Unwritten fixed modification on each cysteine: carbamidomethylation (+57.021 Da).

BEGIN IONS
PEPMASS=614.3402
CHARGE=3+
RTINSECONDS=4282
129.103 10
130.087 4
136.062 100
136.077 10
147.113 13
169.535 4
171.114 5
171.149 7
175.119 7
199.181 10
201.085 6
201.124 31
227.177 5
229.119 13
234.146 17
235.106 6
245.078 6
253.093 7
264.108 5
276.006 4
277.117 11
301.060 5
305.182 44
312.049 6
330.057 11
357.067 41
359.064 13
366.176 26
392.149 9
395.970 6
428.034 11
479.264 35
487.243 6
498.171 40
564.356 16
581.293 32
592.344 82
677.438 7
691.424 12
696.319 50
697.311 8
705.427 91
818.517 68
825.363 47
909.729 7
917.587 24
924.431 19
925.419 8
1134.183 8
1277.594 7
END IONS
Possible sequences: {"LIDHILLVVEDFEASK": 0.99}
Formula: C85H137N19O26; Precursor mass error: +0.3 ppm; Intensity explained: 65%; Bonds covered: 12 of 15; Order not fixed by the main ion series: D3-H4, F12-E13
Peaks accounted for: 705.427 = b6; 592.344 = b5; 818.517 = b7; 696.319 = y6; 825.363 = y7; 305.182 = y3; 479.264 = b4; 581.293 = y5; 201.124 = int. ID-CO; 366.176 = int. IDH; 917.587 = b8; 924.431 = y8; 234.146 = y2; 564.356 = b10-H2O++; 229.119 = int. ID; 147.113 = y1; 277.117 = int. FE; 199.181 = a2; 129.103 = y1-H2O; 677.438 = a6; 253.093 = int. DH; 245.078 = int. ED; 227.177 = b2; 130.087 = y1-NH3

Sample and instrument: The proteins had been digested by trypsin.